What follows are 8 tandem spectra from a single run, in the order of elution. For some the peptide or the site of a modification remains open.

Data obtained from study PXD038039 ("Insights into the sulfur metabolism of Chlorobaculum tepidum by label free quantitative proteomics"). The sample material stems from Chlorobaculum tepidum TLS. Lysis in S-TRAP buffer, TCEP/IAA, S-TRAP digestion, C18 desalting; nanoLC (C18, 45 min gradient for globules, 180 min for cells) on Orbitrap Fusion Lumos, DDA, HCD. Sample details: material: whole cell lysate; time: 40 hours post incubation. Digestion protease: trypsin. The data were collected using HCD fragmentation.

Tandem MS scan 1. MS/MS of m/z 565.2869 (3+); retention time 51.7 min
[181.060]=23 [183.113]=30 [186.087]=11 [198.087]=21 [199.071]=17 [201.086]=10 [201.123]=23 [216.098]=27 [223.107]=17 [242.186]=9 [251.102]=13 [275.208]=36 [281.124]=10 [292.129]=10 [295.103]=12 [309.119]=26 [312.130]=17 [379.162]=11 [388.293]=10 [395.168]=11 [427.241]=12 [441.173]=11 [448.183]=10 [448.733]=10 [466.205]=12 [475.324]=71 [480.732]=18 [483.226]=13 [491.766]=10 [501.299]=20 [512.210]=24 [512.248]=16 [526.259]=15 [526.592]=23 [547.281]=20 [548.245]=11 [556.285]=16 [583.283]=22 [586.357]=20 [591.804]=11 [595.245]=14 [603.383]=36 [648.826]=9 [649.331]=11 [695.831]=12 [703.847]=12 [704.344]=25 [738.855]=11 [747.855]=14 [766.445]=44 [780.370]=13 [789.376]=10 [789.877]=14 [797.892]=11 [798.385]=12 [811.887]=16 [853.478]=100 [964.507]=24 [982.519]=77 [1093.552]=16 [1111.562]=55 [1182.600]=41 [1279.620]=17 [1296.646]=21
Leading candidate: VTS(-18.01)QNAEESYQSLKK
Match confidence: low
Competing matches: VT(-18.01)SQNAEESYQSLKK (very low)
The fragments leave the site open.
Fragment assignments under the best match: 183.113 (b_2-H2O), 186.087 (NA internal), 198.087 (S(-18.01)Q internal), 201.086 (AE internal), 201.123 (b_2), 216.098 (QS internal), 223.107 (SY-CO internal), 242.186 (LK internal), 251.102 (SY internal), 275.208 (y_2), 292.129 (YQ internal), 312.130 (S(-18.01)QN internal), 379.162 (SYQ internal), 388.293 (y_3), 427.241 (y_7(2+)), 475.324 (y_4), 491.766 (y_8(2+)), 512.248 (b_5), 547.281 (y_9-H2O(2+)), 556.285 (y_9(2+)), 583.283 (b_6), 586.357 (y_5-NH3), 591.804 (y_10(2+)), 603.383 (y_5), 648.826 (y_11(2+)), 649.331 (y_11(2+)+i), 703.847 (y_12-H2O(2+)), 704.344 (y_12-NH3(2+)), 738.855 (y_13-NH3(2+)), 766.445 (y_6), 789.376 (y_14-NH3(2+)), 789.877 (y_14-NH3(2+)+i), 797.892 (y_14(2+)), 853.478 (y_7), 964.507 (y_8-H2O), 982.519 (y_8), 1093.552 (y_9-H2O), 1111.562 (y_9), 1182.600 (y_10), 1279.620 (y_11-NH3), 1296.646 (y_11)

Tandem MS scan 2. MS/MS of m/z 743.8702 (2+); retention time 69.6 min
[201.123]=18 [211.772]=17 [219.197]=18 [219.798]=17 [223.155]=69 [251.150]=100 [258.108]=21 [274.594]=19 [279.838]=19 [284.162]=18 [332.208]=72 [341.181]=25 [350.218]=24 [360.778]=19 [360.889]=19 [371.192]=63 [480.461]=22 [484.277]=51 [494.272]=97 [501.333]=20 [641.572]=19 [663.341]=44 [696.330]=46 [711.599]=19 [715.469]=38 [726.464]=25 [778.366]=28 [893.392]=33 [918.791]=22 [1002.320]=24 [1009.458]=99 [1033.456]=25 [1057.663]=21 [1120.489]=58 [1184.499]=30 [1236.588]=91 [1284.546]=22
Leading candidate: HLVQPTDSN(+0.98)GYVR
Match confidence: moderate
Fragment assignments: 223.155 (a_2), 251.150 (b_2), 332.208 (b_3-H2O), 350.218 (b_3), 494.272 (y_4), 696.330 (y_6), 1009.458 (y_9), 1033.456 (b_10-NH3), 1120.489 (y_10-NH3), 1236.588 (y_11)

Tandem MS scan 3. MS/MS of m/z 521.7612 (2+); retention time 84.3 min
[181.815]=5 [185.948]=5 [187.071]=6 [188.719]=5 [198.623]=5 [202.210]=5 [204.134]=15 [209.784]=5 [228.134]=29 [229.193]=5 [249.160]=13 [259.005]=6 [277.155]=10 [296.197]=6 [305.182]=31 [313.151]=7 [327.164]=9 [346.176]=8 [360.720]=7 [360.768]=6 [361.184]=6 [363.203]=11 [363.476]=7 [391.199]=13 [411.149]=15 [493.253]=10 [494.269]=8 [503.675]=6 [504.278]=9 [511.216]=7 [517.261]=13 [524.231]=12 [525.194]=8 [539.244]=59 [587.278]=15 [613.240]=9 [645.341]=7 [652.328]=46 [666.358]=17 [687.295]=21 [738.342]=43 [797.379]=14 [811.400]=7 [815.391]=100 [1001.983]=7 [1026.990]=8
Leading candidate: GGLYIPDTGK plus a sodium ion in place of a proton (+21.982 Da), site not determined
Match confidence: high
Fragment assignments: 204.134 (y_2), 228.134 (b_3), 249.160 (LY-CO internal), 277.155 (LY internal), 305.182 (y_3), 363.203 (a_4), 391.199 (b_4), 493.253 (y_9(2+)), 504.278 (b_5), 511.216 (YIPD(+21.98) internal), 539.244 (y_5), 652.328 (y_6), 738.342 (b_7), 797.379 (y_7-H2O), 815.391 (y_7)

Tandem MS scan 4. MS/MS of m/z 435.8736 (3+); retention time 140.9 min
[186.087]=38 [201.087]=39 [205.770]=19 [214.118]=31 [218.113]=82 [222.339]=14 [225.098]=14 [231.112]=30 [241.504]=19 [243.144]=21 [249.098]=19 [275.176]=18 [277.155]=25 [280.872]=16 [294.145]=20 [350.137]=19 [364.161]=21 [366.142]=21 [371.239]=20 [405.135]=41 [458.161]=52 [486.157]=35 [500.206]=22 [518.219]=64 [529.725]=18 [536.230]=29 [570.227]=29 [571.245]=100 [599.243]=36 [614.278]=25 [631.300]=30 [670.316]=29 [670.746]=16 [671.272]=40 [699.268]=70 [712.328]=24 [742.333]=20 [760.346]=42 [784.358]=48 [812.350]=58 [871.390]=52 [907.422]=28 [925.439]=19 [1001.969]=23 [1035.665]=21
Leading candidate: GGVGQFEILYAQ + an aluminium ion in place of three protons (+23.958 Da) (site open)
Match confidence: high
Fragment assignments: 201.087 (y_2-NH3), 214.118 (b_3), 218.113 (y_2), 486.157 (GQFE(+23.96) internal), 671.272 (a_7), 699.268 (b_7), 742.333 (y_6-H2O), 760.346 (y_6), 784.358 (a_8), 812.350 (b_8), 907.422 (y_7), 925.439 (b_9)

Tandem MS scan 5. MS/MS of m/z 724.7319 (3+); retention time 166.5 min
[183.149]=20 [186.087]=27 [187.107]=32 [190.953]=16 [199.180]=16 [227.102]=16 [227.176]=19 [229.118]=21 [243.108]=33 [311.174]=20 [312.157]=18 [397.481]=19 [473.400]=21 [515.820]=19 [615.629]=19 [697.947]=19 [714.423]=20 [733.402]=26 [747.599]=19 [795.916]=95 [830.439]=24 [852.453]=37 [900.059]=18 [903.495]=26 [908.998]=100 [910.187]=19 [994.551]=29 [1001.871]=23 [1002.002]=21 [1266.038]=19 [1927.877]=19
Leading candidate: NAGILLPEIPSAAGLYQPAVR plus a sodium ion in place of a proton (+21.982 Da), site not determined
Match confidence: low
Fragment assignments: 186.087 (b_2), 199.180 (IL-CO internal), 227.176 (IL internal), 243.108 (b_3), 733.402 (y_6), 795.916 (y_15(2+)), 830.439 (b_8), 852.453 (y_16(2+)), 903.495 (y_8), 908.998 (y_17(2+))

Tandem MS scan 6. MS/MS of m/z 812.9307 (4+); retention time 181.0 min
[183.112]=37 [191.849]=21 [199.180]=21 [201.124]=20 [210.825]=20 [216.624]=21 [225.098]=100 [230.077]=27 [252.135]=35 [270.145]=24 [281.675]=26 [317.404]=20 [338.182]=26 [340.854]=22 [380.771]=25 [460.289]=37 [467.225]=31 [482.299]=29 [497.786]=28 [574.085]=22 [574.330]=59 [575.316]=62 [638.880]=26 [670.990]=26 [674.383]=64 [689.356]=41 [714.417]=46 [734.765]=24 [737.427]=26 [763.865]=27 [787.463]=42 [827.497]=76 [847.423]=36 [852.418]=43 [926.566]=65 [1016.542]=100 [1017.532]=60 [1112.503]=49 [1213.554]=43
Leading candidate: KVAVTTNIVPATVLVASQ(+0.98)LETEMYDGQTLR
Match confidence: moderate
Competing matches: KVAVTTNIVPATVLVASQLETEMYDGQTLR isolated at M+1 (very low)
The 1 Da shift has two readings: isotope or deamidation.
Fragment assignments under the best match: 252.135 (PAT-H2O internal), 270.145 (PAT internal), 482.299 (b_5-NH3), 574.330 (y_5), 638.880 (b_13-H2O(2+)), 689.356 (y_6), 714.417 (b_7), 827.497 (b_8), 852.418 (y_7), 926.566 (b_9), 1112.503 (y_9), 1213.554 (y_10)

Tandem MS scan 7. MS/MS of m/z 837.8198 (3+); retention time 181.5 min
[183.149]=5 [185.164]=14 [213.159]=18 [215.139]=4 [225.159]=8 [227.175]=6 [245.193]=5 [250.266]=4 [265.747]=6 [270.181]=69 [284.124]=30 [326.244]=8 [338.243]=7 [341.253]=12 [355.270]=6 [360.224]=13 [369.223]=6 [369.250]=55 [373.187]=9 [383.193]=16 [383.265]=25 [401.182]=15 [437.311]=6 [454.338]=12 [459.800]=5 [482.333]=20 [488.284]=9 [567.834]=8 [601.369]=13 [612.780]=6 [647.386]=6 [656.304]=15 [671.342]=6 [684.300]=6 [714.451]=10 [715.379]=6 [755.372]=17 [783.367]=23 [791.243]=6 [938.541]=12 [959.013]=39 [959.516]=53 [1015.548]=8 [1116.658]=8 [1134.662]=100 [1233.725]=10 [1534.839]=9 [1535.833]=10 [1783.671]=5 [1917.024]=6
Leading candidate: GVIVILPGEVD(-18.01)GFVPVSHLLQGGVK
Match confidence: moderate
Competing matches: GVIVILPGE(-18.01)VDGFVPVSHLLQGGVK (very low)
The fragments leave the site open.
Fragment assignments under the best match: 185.164 (VI-CO internal), 213.159 (VI internal), 227.175 (IL internal), 270.181 (b_3), 284.124 (PGE internal), 326.244 (IVI internal), 341.253 (a_4), 360.224 (y_4), 369.250 (b_4), 383.193 (PGEV internal), 401.182 (VD(-18.01)GF internal), 454.338 (a_5), 482.333 (b_5), 488.284 (y_5), 567.834 (y_11(2+)), 601.369 (y_6), 647.386 (PVSHLL internal), 714.451 (y_7), 938.541 (y_9), 959.013 (y_19(2+)), 959.516 (y_19(2+)+i), 1015.548 (y_20(2+)), 1116.658 (y_11-H2O), 1134.662 (y_11), 1233.725 (y_12), 1534.839 (y_15), 1535.833 (y_15+i), 1917.024 (y_19)

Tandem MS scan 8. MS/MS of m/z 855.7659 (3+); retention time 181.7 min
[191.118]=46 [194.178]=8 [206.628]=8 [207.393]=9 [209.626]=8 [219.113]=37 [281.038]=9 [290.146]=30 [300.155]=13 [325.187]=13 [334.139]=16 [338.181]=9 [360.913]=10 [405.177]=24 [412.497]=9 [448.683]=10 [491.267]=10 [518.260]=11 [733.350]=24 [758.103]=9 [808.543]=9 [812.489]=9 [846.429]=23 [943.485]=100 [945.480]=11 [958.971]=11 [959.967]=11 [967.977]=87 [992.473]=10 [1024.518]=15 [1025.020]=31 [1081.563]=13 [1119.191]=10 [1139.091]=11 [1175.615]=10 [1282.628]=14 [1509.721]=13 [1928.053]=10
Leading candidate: AFADILPEGTPFVELPLNVTEDR, carrying a sodium ion in place of a proton (+21.982 Da) at an undetermined site
Match confidence: low
Fragment assignments: 191.118 (a_2), 219.113 (b_2), 290.146 (b_3), 300.155 (ADI internal), 325.187 (PLN internal), 334.139 (FAD internal), 405.177 (b_4), 518.260 (b_5), 733.350 (y_6), 846.429 (y_7), 943.485 (y_8), 958.971 (y_17-H2O(2+)), 967.977 (y_17(2+)), 1024.518 (y_18(2+)), 1025.020 (y_18(2+)+i), 1509.721 (b_14)